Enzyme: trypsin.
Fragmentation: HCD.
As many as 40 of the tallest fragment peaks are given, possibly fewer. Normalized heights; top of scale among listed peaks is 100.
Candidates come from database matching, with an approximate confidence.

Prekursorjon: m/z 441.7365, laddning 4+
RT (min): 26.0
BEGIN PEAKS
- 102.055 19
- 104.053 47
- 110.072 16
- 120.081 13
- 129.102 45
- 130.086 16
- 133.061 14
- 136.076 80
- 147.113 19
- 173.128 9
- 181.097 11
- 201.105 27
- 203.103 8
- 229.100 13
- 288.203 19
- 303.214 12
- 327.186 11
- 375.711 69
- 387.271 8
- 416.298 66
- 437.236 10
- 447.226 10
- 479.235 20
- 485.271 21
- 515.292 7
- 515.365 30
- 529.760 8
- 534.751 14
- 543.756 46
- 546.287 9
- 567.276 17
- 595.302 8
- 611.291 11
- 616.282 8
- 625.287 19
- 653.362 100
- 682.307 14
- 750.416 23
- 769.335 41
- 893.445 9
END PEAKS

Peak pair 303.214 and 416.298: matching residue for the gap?
The spacing of 113.084 matches leucine or isoleucine (L/I), whose residue mass is 113.084.

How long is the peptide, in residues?
Residues: 14.

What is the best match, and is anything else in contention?
1. TERKPSEEEYVIRK, probability 99%

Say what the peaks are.
| m/z | ion |
|---|---|
| 102.06 | imm(E) |
| 129.10 | y1-H2O |
| 130.09 | y1-NH3 |
| 136.08 | imm(Y) |
| 147.11 | y1 |
| 203.10 | a2 |
| 303.21 | y2 |
| 416.30 | y3 |
| 437.24 | precursor-H2O^4+ |
| 479.24 | b8^2+ |
| 515.29 | b4 |
| 515.37 | y4 |
| 534.75 | b9-H2O^2+ |
| 543.76 | b9^2+ |
| 616.28 | b10-H2O^2+ |
| 625.29 | b10^2+ |

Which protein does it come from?
Rho guanine nucleotide exchange factor 6 (ARHGEF6, Q15052), residues 635 to 648.

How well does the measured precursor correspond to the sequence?
The calculated m/z is 441.7376, so the error is -2.5 ppm.

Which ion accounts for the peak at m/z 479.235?
For m/z 479.235, the assignment is b8^2+: the first 8 residues (TERKPSEE), charge 2+.